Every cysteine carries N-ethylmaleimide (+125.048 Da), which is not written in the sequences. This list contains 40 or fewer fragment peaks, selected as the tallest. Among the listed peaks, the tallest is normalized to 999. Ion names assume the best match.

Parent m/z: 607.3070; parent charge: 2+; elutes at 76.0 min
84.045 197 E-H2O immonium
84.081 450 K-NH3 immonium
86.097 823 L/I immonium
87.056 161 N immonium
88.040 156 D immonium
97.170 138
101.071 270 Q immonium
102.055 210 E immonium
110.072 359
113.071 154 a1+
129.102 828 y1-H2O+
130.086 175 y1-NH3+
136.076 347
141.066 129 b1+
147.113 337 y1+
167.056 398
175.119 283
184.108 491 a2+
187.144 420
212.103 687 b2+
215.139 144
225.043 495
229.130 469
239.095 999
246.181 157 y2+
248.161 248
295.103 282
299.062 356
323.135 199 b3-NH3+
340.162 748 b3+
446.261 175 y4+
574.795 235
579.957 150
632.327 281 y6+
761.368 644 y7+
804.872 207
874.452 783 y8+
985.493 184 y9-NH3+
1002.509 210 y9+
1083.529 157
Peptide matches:
* (+26)-NAQIEADAEVK (moderate, 80%)
* none of these (very low, 20%)
Neutral mass: 1212.599 Da

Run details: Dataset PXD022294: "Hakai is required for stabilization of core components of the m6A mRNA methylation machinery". The material is from Drosophila melanogaster. Experimental condition: strain: S2R+; material: cells; genotype: control knockdown (lacZ dsRNA). Proteolysis was carried out with trypsin. Which instrument and fragmentation? Q Exactive Plus and HCD.